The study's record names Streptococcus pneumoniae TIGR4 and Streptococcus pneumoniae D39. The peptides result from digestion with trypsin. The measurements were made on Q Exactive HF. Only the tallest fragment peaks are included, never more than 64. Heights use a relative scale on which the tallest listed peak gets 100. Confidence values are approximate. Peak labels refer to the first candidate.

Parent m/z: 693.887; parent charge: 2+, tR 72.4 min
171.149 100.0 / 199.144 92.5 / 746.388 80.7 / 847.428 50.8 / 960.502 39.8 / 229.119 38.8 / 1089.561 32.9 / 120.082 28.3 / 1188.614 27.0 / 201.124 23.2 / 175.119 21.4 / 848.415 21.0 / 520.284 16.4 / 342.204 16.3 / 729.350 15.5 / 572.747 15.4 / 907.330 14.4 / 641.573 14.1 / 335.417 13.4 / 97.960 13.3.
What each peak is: 175.119 (y1+ +R); 520.284 (y4+ +TML); 746.388 (y6+ +PE); 847.428 (y7+ +T); 960.502 (y8+ +L); 1089.561 (y9+ +E); 1188.614 (y10+ +V); 199.144 (b2+ +VV); 729.350 (y6-NH3+); 171.149 (a2+); 201.124 (int. VE-CO); 229.119 (int. VE); 342.204 (int. VEL)
Best candidate: VVVELTPETMLR (0.99)
Calculated mass: 1385.7588 Da
Share of listed intensity explained: 82%
Bonds covered: 7 of 11